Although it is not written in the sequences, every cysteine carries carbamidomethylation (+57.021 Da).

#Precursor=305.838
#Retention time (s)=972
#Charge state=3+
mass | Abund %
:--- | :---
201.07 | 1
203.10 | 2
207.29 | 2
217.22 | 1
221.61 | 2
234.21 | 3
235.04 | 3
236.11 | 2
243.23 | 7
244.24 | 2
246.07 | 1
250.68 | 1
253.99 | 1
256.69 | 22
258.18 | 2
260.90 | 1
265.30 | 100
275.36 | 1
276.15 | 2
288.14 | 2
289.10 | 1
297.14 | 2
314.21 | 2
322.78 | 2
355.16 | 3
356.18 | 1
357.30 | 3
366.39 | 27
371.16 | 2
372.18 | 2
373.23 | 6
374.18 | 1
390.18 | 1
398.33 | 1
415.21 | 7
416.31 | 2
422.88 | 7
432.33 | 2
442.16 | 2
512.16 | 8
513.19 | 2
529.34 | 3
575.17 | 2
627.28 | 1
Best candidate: AISDPTRR, probability 99%
Modifications: none
Molecular formula: C37H66N14O13
Theoretical neutral mass: 914.4934 Da
Intensity explained: 65%
Backbone bonds with an ion: 4 of 7
Measured neutral mass: 914.492 Da
Order not fixed by the main ion series: P5-R8
Matched peaks: [(265.30, "y4²⁺"), (366.39, "y6²⁺"), (512.16, "y4-NH3"), (422.88, "y7²⁺"), (415.21, "y3-NH3"), (529.34, "y4"), (357.30, "y6-H2O²⁺"), (513.19, "y4-NH3 M+1"), (322.78, "y5²⁺"), (416.31, "y3-NH3 M+1")]

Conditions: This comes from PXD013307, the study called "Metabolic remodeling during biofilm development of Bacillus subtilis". The sample was prepared from Bacillus subtilis subsp. subtilis NCIB 3610 = ATCC 6051 = DSM 10. The sample: strain: NCIB 3610; material: pellicle biofilm cells; time: 32 h. The sample was digested using trypsin. Fragmented using HCD. Fragment m/z values are accurate only to about 0.5.